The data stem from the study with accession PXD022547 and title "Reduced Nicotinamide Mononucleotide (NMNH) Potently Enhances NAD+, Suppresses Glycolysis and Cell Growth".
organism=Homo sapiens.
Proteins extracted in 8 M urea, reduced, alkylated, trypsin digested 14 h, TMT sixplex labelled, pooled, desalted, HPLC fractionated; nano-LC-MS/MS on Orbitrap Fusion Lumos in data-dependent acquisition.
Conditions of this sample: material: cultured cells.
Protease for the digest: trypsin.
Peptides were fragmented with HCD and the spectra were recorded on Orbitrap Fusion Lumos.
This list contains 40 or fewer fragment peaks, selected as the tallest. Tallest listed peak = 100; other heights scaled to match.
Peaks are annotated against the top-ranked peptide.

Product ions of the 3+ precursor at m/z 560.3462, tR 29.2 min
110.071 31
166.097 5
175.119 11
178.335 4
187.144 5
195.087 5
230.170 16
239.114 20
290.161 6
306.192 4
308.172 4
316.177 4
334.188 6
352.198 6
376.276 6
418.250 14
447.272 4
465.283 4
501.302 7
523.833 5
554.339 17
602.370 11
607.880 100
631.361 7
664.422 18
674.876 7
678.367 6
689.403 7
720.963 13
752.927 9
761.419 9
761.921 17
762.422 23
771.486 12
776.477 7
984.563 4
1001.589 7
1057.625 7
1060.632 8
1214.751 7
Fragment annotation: 110.071 [immonium H]; 230.170 [whole tag]; 239.114 [b(2)]; 334.188 [b(3)-H2O]; 352.198 [b(3)]; 376.276 [y(1)]; 447.272 [b(4)-H2O]; 465.283 [b(4)]; 523.833 [y(5)²⁺]; 554.339 [parent-H2O³⁺]; 602.370 [y(3)]; 607.880 [y(7)²⁺]; 664.422 [y(8)²⁺]; 689.403 [y(4)]; 720.963 [y(9)²⁺]; 771.486 [y(10)²⁺]; 1060.632 [b(8)-NH3]; 1214.751 [y(7)]
Match: HTIIPAK[+229.1629]SPEK[+229.1629]
Estimated probability: 99%
Other contenders: none found
Explained intensity: 63% | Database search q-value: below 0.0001 | Neutral mass: 1678.017 Da | Residues whose order the peaks leave open: P5-A6, P9-E10